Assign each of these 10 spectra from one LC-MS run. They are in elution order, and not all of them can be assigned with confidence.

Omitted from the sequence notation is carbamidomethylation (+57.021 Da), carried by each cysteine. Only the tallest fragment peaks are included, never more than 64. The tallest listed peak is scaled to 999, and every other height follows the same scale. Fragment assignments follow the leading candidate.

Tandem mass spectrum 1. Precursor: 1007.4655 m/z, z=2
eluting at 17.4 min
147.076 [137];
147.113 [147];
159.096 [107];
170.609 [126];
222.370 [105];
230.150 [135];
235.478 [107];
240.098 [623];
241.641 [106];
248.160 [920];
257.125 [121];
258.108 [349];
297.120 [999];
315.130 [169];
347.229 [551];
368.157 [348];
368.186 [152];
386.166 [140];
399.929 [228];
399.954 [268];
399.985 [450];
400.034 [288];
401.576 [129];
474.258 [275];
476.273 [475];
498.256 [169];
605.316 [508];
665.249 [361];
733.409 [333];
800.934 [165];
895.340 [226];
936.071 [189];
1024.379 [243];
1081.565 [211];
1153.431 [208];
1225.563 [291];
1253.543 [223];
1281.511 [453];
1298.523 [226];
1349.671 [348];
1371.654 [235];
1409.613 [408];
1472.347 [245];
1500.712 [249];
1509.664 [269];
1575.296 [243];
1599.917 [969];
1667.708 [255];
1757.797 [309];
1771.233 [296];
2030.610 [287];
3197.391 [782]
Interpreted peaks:
147.11 y1
248.16 y2
347.23 y3
476.27 y4
605.32 y5
733.41 y6
1349.67 y11
1500.71 y12
258.11 b2
315.13 b3
386.17 b4
665.25 b6
895.34 b8
1024.38 b9
1153.43 b10
1281.51 b11
1409.61 b12
1667.71 b14
230.15 y2-H2O
240.10 b2-H2O
297.12 b3-H2O
368.16 b4-H2O
257.13 QGA internal
Top hit: EQGAQETEEEKKEEVTK plus a sodium ion in place of a proton (+21.982 Da), site not determined
Reliability: 0.90
Precursor neutral mass: 2012.916 Da

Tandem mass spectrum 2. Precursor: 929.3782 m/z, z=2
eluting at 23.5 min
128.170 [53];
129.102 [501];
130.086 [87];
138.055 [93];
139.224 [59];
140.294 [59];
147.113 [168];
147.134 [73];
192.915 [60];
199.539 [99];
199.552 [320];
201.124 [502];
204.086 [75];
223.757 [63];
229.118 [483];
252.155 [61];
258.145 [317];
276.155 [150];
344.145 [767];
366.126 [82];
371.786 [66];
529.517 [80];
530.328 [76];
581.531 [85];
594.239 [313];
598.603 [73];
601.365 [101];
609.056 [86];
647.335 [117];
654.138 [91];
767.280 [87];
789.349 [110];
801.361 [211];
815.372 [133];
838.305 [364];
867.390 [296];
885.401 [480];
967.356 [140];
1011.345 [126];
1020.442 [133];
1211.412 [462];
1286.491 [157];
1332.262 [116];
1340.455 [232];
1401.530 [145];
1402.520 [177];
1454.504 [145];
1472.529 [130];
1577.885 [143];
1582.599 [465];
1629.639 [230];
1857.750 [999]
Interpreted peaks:
147.11 y1
276.16 y2
647.34 y5
1020.44 y8
1401.53 y11
1629.64 y13
229.12 b2
344.15 b3
594.24 b5
838.31 b7
967.36 b8
1211.41 b10
1340.46 b11
1454.50 b12
1582.60 b13
129.10 y1-H2O
130.09 y1-NH3
258.15 y2-H2O
201.12 a2
1857.75 precursor
366.13 DLD(na) internal
Top hit: VEDLDEDEEDENKEK, carrying a sodium ion in place of a proton (+21.982 Da) at an undetermined site
Reliability: 0.90
Protein match: Putative heat shock protein (A0A3Q0KHG3) | Precursor neutral mass: 1856.742 Da

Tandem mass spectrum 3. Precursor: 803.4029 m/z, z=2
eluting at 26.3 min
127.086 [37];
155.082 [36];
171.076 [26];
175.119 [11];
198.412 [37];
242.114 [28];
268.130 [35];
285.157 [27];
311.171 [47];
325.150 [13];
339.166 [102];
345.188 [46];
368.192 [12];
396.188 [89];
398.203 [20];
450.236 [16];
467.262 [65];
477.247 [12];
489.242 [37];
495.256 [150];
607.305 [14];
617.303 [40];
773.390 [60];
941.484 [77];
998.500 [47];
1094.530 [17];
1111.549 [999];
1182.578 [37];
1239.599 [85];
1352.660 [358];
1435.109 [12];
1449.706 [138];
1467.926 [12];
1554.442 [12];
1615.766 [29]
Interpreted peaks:
175.12 y1
345.19 y3
489.24 y5
617.30 y6
773.39 y8
941.48 y10
998.50 y11
1111.55 y12
1182.58 y13
1239.60 y14
1352.66 y15
1449.71 y16
495.26 b6
1094.53 y12-NH3
477.25 b6-H2O
467.26 a6
127.09 GP-CO internal
155.08 GP internal
171.08 P(ox)G internal
242.11 P(ox)GA internal
268.13 GPP(ox) internal
285.16 GVQ internal
325.15 GPP(ox)G internal
339.17 PP(ox)GA internal
396.19 P(ox)GPAG internal
Top hit: VGPP(ox)GAP(ox)GPAGVQGSP(ox)GR
Reliability: 0.75
Precursor neutral mass: 1604.791 Da

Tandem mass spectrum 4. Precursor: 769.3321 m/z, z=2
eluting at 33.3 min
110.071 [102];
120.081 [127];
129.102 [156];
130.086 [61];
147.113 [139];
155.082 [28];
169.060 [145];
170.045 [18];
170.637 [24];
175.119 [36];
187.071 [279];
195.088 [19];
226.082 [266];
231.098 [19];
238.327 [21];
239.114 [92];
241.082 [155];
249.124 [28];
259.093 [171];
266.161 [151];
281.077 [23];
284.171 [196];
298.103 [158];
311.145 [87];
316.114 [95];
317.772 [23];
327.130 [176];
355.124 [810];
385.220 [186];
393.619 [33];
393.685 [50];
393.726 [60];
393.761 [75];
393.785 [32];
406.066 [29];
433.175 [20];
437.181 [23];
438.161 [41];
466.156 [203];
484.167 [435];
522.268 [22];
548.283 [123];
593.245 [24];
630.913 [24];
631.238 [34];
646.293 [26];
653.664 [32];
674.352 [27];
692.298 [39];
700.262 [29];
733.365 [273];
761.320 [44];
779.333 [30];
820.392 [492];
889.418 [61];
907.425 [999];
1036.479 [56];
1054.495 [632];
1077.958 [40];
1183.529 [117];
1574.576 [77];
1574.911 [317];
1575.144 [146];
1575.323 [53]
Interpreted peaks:
147.11 y1
284.17 y2
385.22 y3
548.28 y4
733.37 y6
820.39 y7
907.43 y8
1054.50 y9
1183.53 y10
169.06 b2
226.08 b3
355.12 b4
484.17 b5
631.24 b6
129.10 y1-H2O
130.09 y1-NH3
266.16 y2-H2O
889.42 y8-H2O
1036.48 y9-H2O
466.16 b5-H2O
700.26 b7-H2O
327.13 a4
187.07 GE internal
231.10 EE-CO internal
239.11 TH internal
241.08 EE-H2O internal
259.09 EE internal
298.10 GEE-H2O internal
316.11 GEE internal
110.07 H immonium
120.08 F immonium
Top hit: AN(-nh3)GEEFSSGQYTHK
Reliability: 0.75
Precursor neutral mass: 1536.650 Da

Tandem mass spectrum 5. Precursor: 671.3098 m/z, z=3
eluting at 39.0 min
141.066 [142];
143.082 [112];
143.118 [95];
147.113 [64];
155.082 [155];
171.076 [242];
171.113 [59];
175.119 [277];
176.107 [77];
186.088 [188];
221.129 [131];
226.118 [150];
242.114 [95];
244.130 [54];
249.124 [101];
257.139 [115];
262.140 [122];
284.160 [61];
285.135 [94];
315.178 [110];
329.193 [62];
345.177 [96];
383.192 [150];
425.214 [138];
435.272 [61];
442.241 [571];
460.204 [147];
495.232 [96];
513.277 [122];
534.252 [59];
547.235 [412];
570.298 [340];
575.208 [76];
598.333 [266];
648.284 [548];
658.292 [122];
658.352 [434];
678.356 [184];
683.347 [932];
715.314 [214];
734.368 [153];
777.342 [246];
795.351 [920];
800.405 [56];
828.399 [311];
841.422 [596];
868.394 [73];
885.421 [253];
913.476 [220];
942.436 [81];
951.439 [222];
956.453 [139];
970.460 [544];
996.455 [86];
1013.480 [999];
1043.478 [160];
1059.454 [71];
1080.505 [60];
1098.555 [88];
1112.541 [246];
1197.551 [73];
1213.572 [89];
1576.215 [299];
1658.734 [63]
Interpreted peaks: no ion series assigned
Top hit: no reliable match
Precursor neutral mass: 2010.908 Da

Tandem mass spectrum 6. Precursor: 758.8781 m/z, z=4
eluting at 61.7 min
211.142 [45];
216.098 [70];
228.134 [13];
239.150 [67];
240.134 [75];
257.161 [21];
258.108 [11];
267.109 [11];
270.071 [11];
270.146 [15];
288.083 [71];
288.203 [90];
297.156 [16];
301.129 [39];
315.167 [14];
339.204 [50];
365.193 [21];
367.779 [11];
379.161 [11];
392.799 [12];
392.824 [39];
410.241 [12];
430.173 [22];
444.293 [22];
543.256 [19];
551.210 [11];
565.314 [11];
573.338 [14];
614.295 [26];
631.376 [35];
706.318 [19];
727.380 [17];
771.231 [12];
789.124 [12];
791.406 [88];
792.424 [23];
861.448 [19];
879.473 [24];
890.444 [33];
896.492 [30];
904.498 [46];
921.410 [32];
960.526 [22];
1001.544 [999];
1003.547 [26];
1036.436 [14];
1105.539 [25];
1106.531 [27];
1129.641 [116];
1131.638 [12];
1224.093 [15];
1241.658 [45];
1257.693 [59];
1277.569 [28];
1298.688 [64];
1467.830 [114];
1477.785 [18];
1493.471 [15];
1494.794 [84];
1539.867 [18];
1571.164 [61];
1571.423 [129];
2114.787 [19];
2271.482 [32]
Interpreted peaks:
288.20 y2
631.38 y5
791.41 y6
904.50 y7
1001.54 y8
1129.64 y9
1257.69 y10
1467.83 y12
288.08 b3
270.07 b3-H2O
216.10 SQ internal
257.16 QK internal
267.11 HE internal
301.13 YH internal
339.20 PIQ internal
379.16 SQY internal
410.24 APIQ internal
430.17 YHE internal
543.26 IYHE internal
Top hit: DGDGDSQYIYHEIAPIQKPLCTLEIR via the M+1 peak
Reliability: 0.90
Precursor neutral mass: 3031.483 Da (M+1 peak)

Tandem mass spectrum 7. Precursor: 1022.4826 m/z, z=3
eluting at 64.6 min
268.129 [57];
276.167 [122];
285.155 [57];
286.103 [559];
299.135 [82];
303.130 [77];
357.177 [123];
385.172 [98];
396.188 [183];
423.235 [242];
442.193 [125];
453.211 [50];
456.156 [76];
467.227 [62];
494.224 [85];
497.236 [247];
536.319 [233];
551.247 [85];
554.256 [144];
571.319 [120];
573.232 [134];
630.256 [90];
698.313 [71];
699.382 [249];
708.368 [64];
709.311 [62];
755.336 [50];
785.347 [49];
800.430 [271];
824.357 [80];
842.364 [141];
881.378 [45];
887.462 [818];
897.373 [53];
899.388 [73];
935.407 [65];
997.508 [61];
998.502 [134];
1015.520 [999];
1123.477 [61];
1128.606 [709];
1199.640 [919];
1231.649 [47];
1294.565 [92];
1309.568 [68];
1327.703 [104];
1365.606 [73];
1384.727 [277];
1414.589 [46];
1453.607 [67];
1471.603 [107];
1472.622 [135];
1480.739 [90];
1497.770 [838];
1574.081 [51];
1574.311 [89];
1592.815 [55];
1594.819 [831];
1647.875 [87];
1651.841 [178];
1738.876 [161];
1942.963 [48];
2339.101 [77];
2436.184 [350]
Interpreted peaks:
276.17 y2
423.24 y3
536.32 y4
699.38 y5
800.43 y6
887.46 y7
1015.52 y8
1128.61 y9
1199.64 y10
1327.70 y11
1384.73 y12
1497.77 y13
1594.82 y14
1651.84 y15
1738.88 y16
1942.96 y18
2436.18 y23
573.23 b6
630.26 b7
897.37 b10
1123.48 b12
1414.59 b15
1471.60 b16
997.51 y8-H2O
998.50 y8-NH3
1480.74 y13-NH3
456.16 b5-H2O
1453.61 b16-H2O
268.13 GPP(ox) internal
286.10 P(ox)GD internal
299.14 P(ox)GQ internal
385.17 P(ox)GDV internal
396.19 PP(ox)GQ internal
442.19 P(ox)GDVG internal
467.23 PP(ox)GQA internal
494.22 PP(ox)GPE internal
551.25 PP(ox)GPEG internal
Top hit: GMP(ox)GDVGPP(ox)GPEGFSGPP(ox)GQALQSTYLFTR
Reliability: 0.50
Alternative assignments: GM(ox)PGDVGPP(ox)GPEGFSGPP(ox)GQALQSTYLFTR, probability 0.10; GMP(ox)GDVGPPGP(ox)EGFSGPP(ox)GQALQSTYLFTR, probability 0.10
These differ only in where the modification sits.
Precursor neutral mass: 3064.426 Da

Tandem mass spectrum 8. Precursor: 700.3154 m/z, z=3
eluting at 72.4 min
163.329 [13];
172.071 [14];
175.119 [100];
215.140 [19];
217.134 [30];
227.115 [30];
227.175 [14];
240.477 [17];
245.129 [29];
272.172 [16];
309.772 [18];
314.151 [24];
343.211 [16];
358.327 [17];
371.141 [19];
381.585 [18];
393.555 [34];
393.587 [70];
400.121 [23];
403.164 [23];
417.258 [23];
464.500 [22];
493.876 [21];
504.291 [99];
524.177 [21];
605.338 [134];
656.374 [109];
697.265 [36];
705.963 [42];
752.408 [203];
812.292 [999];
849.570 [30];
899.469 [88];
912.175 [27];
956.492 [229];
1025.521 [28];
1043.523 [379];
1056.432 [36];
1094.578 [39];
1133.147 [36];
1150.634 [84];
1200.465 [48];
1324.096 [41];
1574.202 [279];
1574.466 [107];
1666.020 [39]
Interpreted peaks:
175.12 y1
417.26 y4
504.29 y5
605.34 y6
752.41 y7
899.47 y8
956.49 y9
1043.52 y10
697.27 b6
812.29 b7
1200.47 b11
343.21 y3-NH3
1025.52 y10-H2O
217.13 PF-CO internal
245.13 PF internal
403.16 FGTD(-h2o) internal
Top hit: M(ox)FFGTD(-h2o)DPFSGFFTSGGKR
Reliability: 0.30
Alternative assignments: M(ox)FFGT(-h2o)DDPFSGFFTSGGKR, probability 0.25; M(ox)FFGTDD(-h2o)PFSGFFTSGGKR, probability 0.25; M(ox)FFGTDDPFS(-h2o)GFFTSGGKR, probability 0.05
These differ only in where the modification sits.
Protein match: DnaJ homolog subfamily B member 13 (G4VQD2) | Precursor neutral mass: 2097.924 Da

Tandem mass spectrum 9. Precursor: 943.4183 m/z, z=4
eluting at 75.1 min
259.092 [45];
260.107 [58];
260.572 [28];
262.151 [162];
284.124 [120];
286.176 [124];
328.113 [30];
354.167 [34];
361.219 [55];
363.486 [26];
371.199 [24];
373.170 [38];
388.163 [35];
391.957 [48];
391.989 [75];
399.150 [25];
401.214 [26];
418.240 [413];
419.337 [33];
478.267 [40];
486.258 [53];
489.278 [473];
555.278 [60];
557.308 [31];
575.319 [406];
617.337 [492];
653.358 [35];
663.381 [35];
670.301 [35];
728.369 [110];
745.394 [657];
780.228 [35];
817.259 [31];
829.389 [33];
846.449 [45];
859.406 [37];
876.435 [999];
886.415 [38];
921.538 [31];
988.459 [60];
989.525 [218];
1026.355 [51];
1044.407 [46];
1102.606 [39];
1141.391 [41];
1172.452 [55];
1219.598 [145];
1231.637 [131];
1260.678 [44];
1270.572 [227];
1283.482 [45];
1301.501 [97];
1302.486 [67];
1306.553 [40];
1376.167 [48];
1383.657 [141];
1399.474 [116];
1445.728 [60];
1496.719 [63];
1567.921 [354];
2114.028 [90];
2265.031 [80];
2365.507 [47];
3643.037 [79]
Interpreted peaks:
262.15 y2
361.22 y3
418.24 y4
489.28 y5
617.34 y6
745.39 y7
876.44 y8
989.53 y9
1102.61 y10
1231.64 y11
1445.73 y13
286.18 b3
486.26 b5
1026.36 b9
1141.39 b10
1399.47 b12
401.21 y4-NH3
728.37 y7-NH3
859.41 y8-NH3
1172.45 b11-H3PO4
1301.50 b12-H3PO4
259.09 EE internal
260.11 MQ internal
284.12 PDA internal
373.17 DEK internal
388.16 MQQ internal
555.28 PDATGL internal
Top hit: TAIAEES(ph)EDDEEPDATGLDEKDVELIMQQAGVSR
Reliability: 0.95
Protein match: Putative nascent polypeptide associated complex alpha subunit (Nac alpha) (G4VGM8) | Precursor neutral mass: 3769.644 Da

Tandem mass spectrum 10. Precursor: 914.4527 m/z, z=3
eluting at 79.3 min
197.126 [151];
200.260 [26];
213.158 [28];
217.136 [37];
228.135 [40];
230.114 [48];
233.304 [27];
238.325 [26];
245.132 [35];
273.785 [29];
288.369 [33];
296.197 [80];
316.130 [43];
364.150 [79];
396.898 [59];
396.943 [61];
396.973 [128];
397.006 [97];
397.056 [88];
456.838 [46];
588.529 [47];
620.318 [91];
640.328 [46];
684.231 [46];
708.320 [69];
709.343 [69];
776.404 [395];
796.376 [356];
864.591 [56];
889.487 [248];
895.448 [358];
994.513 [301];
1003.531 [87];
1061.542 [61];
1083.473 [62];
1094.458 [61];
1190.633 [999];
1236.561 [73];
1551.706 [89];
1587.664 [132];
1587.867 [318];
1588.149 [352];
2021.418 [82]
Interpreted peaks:
709.34 y5
796.38 y6
895.45 y7
994.51 y8
1190.63 y10
213.16 b2
296.20 PVV internal
Top hit: LVDPHGGMLDAEWEPVVVSFINCR via the M+1 peak
Reliability: 0.90
Precursor neutral mass: 2740.336 Da (M+1 peak)

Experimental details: The sample is from Schistosoma mansoni. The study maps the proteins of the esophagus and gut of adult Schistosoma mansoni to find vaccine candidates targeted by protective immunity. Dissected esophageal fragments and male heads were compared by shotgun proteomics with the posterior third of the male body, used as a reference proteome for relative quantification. Sample details: material: esophageal fragment; time: adult, 45 days after mouse infection. Digestion enzyme: trypsin.